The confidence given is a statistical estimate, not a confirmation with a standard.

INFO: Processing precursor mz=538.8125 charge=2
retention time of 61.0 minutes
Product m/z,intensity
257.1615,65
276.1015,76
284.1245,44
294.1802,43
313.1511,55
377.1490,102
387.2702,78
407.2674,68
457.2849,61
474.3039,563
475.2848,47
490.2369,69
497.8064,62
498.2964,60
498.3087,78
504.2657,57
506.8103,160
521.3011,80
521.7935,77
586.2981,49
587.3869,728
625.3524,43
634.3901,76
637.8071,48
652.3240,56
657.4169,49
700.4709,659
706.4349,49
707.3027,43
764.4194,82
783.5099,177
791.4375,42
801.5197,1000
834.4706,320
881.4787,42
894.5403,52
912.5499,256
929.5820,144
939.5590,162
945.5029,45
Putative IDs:
1. M[Oxidation]QTLLSLVR - 0.99
Modified residues: oxidation on M1
Elemental formula: C46H85N13O14S
Theoretical neutral mass: 1075.6060 Da
Precursor mass error: +4.2 ppm
Intensity explained: 69%
Residues whose order the peaks leave open: L7-R9
Fragment ions:
m/z 257.1615: y2-NH3
m/z 276.1015: b2
m/z 313.1511: b3-CH4SO
m/z 377.1490: b3
m/z 387.2702: y3
m/z 474.3039: y4
m/z 490.2369: b4
m/z 506.8103: precursor-CH4SO++
m/z 587.3869: y5
m/z 700.4709: y6
m/z 783.5099: y7-H2O
m/z 801.5197: y7
m/z 912.5499: y8-NH3
m/z 929.5820: y8

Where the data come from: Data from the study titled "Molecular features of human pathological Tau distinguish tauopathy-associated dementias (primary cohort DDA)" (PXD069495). The sample is from Homo sapiens. Sample details: material: cerebral cortex; clinical group: chronic traumatic encephalopathy; extract: sarkosyl-insoluble fraction. The enzyme used for digestion was trypsin. Measurements were performed with timsTOF Pro as the instrument.